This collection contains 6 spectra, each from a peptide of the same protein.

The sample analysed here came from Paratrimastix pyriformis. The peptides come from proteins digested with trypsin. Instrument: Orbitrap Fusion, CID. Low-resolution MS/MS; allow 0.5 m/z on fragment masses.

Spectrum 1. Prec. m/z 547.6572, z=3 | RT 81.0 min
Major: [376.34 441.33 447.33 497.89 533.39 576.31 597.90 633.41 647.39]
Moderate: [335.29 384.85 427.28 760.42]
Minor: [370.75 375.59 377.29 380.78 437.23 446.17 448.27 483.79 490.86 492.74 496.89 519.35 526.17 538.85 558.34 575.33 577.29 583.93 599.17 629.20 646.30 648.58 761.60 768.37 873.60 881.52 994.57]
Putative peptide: [+229.1629]-GHMNVLLAEAK[+229.1629], probability 99%
Assigned peaks: 335.29: b4(2+), 376.34: y1, 377.29: y1+i, 380.78: y5(2+), 384.85: b5(2+), 437.23: y6(2+), 441.33: b6(2+), 447.33: y2, 448.27: y2+i, 497.89: b7(2+), 533.39: b8(2+), 558.34: y3-18, 576.31: y3, 577.29: y3+i, 597.90: b9(2+), 633.41: b10(2+), 647.39: y4, 648.58: y4+i, 760.42: y5, 761.60: y5+i, 768.37: b5, 873.60: y6, 881.52: b6, 994.57: b7

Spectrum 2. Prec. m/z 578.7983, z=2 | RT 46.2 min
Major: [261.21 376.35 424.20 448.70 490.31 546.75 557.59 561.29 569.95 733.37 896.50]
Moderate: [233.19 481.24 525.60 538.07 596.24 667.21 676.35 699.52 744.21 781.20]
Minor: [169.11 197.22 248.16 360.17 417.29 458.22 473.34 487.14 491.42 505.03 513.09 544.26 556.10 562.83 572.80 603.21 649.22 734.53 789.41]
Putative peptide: M[+15.9949]LYGDANK[+229.1629], probability 99%
Assigned peaks: 233.19: a2, 261.21: b2, 376.35: y1, 424.20: b3, 448.70: y6(2+), 473.34: y2-17, 481.24: b4, 490.31: y2, 491.42: y2+i, 544.26: y3-17, 561.29: y3, 569.95: prec-18(2+), 596.24: b5, 649.22: b6-18, 667.21: b6, 676.35: y4, 733.37: y5, 734.53: y5+i, 781.20: b7, 896.50: y6

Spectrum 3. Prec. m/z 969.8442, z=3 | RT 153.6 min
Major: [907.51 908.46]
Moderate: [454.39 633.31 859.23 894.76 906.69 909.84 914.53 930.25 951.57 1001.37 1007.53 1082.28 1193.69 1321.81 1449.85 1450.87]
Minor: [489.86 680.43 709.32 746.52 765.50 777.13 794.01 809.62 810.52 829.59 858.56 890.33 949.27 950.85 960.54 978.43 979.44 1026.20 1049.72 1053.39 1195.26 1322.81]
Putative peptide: SFVSVILGGFGEGAGAPAVAAAAPTGEM[+15.9949]K[+229.1629], probability 99%
Assigned peaks: 454.39: y6(2+), 489.86: y7(2+), 633.31: b6, 709.32: y4, 746.52: b7, 794.01: y15(2+), 809.62: b18(2+), 810.52: y5, 829.59: y16(2+), 859.23: b19(2+), 894.76: b20(2+), 907.51: y6, 908.46: y6+i, 930.25: b21(2+), 960.54: y7-18, 978.43: y7, 1001.37: b23(2+), 1007.53: b10, 1053.39: y21(2+), 1193.69: b12, 1321.81: b14, 1322.81: b14+i, 1449.85: b16, 1450.87: b16+i

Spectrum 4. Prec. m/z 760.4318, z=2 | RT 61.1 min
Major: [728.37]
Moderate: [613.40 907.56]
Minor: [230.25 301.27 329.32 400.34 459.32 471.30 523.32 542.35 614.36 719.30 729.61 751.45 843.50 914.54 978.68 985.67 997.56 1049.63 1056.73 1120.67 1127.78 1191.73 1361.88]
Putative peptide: [+229.1629]-VAAAAPTGEM[+15.9949]K[+229.1629], probability 99%
Assigned peaks: 301.27: a1, 329.32: b1, 400.34: b2, 471.30: b3, 523.32: y2, 542.35: b4, 613.40: b5, 614.36: b5+i, 751.45: prec-18(2+), 907.56: y6, 978.68: y7, 997.56: b9, 1049.63: y8, 1120.67: y9, 1191.73: y10

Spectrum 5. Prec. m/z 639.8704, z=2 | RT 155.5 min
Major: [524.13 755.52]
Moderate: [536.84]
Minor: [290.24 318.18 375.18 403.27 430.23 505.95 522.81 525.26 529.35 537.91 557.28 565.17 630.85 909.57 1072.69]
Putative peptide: [+229.1629]-SLVIIPGYGM, probability 99%
Assigned peaks: 430.23: b2, 524.13: y5, 525.26: y5+i, 529.35: b3, 536.84: b8(2+), 630.85: prec-18(2+), 755.52: b5, 909.57: b7, 1072.69: b8

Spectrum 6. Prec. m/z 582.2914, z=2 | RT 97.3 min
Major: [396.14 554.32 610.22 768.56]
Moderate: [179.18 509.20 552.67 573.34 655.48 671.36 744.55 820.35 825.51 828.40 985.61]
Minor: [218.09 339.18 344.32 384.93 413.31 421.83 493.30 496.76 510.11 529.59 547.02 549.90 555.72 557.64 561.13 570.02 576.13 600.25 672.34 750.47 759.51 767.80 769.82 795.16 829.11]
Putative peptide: [+229.1629]-NPITIGC[+57.0215]C[+57.0215], probability 99%
Assigned peaks: 179.18: y1, 339.18: y2, 344.32: b1, 396.14: y3, 413.31: a2, 509.20: y4, 510.11: y4+i, 554.32: b3, 573.34: prec-18(2+), 610.22: y5, 655.48: b4, 750.47: b5-18, 768.56: b5, 820.35: y7, 825.51: b6, 985.61: b7

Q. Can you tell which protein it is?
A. NAD(P) transhydrogenase, mitochondrial (PAPYR_8461, B0F474).

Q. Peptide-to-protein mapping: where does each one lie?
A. SFVSVILGGFGEGAGAPAVAAAAPTGEMK (299-327), VAAAAPTGEMK (317-327), SLVIIPGYGM (343-352), GHMNVLLAEAK (388-398), MLYGDANK (481-488), NPITIGCC (892-899).

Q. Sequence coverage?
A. 66 out of 1151 residues (6%).